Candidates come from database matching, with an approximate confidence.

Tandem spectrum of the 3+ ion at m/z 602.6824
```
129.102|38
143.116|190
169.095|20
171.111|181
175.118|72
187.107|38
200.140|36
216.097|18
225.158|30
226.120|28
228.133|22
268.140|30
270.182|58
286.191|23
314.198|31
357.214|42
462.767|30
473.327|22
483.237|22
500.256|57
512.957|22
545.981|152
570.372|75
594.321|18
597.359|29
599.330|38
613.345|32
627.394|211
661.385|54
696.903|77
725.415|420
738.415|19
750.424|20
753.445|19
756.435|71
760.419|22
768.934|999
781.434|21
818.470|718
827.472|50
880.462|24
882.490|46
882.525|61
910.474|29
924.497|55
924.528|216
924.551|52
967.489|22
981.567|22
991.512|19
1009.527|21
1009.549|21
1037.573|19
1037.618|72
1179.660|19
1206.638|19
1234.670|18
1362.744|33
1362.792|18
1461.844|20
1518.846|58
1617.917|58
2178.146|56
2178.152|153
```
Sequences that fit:
1. AVVSGAQRLPAEGPAVKR (confidence 99%)
Modifications: none; Chemical formula: C78H136N26O23; Explained intensity: 79%; Backbone bonds with an ion: 13 of 17; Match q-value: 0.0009; Protein match: DNA-binding protein HupB (hupB, P9WMK7); Taxon: Mycobacterium tuberculosis; Observed mass: 1805.025 Da
Peak labels:
a2	143.116
internal-PA	169.095
b2	171.111
y1	175.118
internal-VS	187.107
internal-SGA	216.097
internal-GPA	226.120
b3	270.182
y2-NH3	286.191
y6++	314.198
b4	357.214
y9++	462.767
y15+++	512.957
y16+++	545.981
y5	570.372
y11++	597.359
y6	627.394
y12++	661.385
y13++	696.903
y14++	725.415
y7	756.435
y15-NH3++	760.419
y15++	768.934
y16++	818.470
y8	827.472
b9	882.525
y9	924.528
y10	1037.618
b12	1179.660
y15-H2O	1518.846
y16-H2O	1617.917

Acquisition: The digesting enzyme was trypsin. Run on TripleTOF 5600.